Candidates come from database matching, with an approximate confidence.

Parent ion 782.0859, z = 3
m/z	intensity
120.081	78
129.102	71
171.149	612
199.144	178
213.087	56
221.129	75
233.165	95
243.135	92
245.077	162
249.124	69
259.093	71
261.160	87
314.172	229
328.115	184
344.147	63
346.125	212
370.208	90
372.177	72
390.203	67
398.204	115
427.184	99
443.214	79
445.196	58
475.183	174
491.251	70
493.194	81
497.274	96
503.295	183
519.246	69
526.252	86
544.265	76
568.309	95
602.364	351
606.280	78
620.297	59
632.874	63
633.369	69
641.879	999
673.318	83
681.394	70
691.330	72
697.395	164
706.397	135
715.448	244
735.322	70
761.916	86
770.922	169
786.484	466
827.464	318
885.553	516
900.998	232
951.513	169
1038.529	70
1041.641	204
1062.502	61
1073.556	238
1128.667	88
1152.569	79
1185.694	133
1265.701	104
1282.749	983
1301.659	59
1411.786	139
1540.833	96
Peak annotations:
ion	m/z
y13^2	641.879
y13	1282.749
a2	171.149
y8	885.553
y7	786.484
y5	602.364
y16^2	827.464
y6	715.448
y20^2	1073.556
y17^2	900.998
b3	314.172
int DET	346.125
y10	1041.641
int DET-18	328.115
y4	503.295
b2	199.144
y15^2	770.922
y18^2	951.513
y14-18^2	697.395
int DE	245.077
y14	1411.786
y14^2	706.397
y12	1185.694
int PGSGV	398.204
y15	1540.833
int PGSGVV	497.274
int FL-28	233.165
int LE	243.135
y11	1128.667
int FL	261.160
y15-18^2	761.916
b5-18	526.252
b6-18	673.318
int DETF	493.194
b4	443.214
F immonium	120.081
b5	544.265
int TF-28	221.129
int LEE	372.177
b6	691.330
y1-18	129.102
int EE	259.093
int ETFL	491.251
int TF	249.124
y13-17^2	633.369
int FLEE	519.246
int FLE	390.203
int VDE	344.147
y13-18^2	632.874
b9	1062.502
int VDET	445.196
Putative peptide: VVDETFLEEPGSGVVAIVNNKK, 99%
Modified residues: none; Error: +1.6 ppm; Bond coverage: 16 of 21; Measured neutral mass: 2343.236 Da; Order taken from the database: G13-V14, N19-K22

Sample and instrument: Species sampled: Lathyrus oleraceus. Conditions of this sample: material: chloroplast membrane fraction; extract: sucrose gradient membrane fraction, in-gel tryptic digest. Proteins were subjected to digestion with trypsin. What were the spectra measured on? Orbitrap Eclipse.